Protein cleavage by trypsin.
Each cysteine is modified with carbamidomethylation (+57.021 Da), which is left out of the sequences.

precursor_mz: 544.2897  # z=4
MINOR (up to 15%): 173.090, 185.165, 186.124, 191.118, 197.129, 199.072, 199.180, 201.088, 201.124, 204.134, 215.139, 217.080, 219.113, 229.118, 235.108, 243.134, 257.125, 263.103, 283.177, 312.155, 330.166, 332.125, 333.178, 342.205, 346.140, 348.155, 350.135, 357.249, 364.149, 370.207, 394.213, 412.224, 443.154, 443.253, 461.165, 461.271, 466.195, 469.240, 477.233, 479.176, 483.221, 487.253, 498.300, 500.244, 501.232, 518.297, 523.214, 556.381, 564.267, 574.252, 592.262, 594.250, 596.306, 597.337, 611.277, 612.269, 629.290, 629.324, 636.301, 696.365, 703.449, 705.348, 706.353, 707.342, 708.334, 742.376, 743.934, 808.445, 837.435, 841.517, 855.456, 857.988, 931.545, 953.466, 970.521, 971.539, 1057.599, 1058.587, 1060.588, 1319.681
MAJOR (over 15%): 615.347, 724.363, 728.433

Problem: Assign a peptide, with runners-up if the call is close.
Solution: EDKGAQLIDFSELIPGKEGK, probability 99%

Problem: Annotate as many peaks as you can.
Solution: [(186.124, "y2-H2O+"), (201.124, "internal-ID-CO"), (204.134, "y2+"), (215.139, "internal-EL-CO"), (217.080, "a2+"), (229.118, "internal-ID"), (235.108, "internal-FS"), (243.134, "internal-EL"), (257.125, "internal-GAQ"), (263.103, "internal-DF"), (283.177, "internal-PGK"), (312.155, "internal-SEL-H2O"), (330.166, "internal-SEL"), (332.125, "internal-DFS-H2O"), (333.178, "y3+"), (342.205, "internal-LID"), (346.140, "internal-FSE-H2O"), (350.135, "internal-DFS"), (364.149, "internal-FSE"), (370.207, "internal-GAQL"), (443.253, "internal-SELI"), (461.271, "y4+"), (469.240, "internal-PGKEG"), (477.233, "b9-NH3++"), (479.176, "internal-DFSE"), (483.221, "b5-H2O+"), (501.232, "b5+"), (518.297, "y5+"), (597.337, "y6-H2O+"), (611.277, "b6-H2O+"), (612.269, "b6-NH3+"), (615.347, "y6+"), (629.290, "b6+"), (724.363, "b7-H2O+"), (728.433, "y7+"), (742.376, "b7+"), (837.435, "b8-H2O+"), (841.517, "y8+"), (855.456, "b8+"), (953.466, "b9-NH3+"), (1057.599, "y10+"), (1319.681, "y12+")]
Further peaks fit a co-eluting peptide: FAELVELGQKEDLFAKPIK (4+, m/z 544.56): b2+ 219.113, b3+ 348.155, y3+ 357.249, y5+ 556.381, y6+ 703.449